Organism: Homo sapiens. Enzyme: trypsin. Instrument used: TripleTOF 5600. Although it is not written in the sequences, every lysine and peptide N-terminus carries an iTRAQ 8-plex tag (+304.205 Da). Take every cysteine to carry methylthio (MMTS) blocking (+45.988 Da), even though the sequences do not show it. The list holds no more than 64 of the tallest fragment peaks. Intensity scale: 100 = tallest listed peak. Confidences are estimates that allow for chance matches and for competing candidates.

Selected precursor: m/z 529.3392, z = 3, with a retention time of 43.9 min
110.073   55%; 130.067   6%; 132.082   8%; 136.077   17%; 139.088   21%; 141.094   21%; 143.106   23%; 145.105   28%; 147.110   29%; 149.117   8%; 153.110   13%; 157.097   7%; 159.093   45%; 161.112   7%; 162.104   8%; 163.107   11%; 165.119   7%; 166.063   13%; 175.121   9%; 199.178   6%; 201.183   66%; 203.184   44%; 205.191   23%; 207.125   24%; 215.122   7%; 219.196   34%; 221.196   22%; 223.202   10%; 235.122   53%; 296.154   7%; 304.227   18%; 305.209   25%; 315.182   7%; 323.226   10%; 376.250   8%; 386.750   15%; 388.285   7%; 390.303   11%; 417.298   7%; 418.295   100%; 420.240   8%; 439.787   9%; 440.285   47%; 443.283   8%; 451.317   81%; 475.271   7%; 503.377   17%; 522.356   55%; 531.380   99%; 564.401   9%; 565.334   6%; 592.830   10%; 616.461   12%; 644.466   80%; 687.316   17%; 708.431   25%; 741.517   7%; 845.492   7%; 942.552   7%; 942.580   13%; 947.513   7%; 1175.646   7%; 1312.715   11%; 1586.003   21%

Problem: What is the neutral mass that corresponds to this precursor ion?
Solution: M = (m/z − 1.00728) × 3 = 1584.996 Da.

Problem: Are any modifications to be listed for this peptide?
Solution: No reportable modification.

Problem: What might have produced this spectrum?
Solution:
#1 LLLPHWAK	0.99

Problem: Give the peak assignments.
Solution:
- 110.073: imm(H)
- 159.093: imm(W)
- 305.209: cleaved tag
- 390.303: a1
- 418.295: b1
- 439.787: b5(2+)
- 451.317: y1
- 503.377: a2
- 522.356: y2
- 531.380: b2
- 616.461: a3
- 644.466: b3
- 708.431: y3
- 741.517: b4
- 845.492: y4
- 942.552: y5
- 1586.003: parent

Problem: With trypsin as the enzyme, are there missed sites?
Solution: Zero.

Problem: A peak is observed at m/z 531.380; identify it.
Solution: You are looking at b2 at m/z 531.380, which corresponds to the first 2 residues (LL), charge 1+.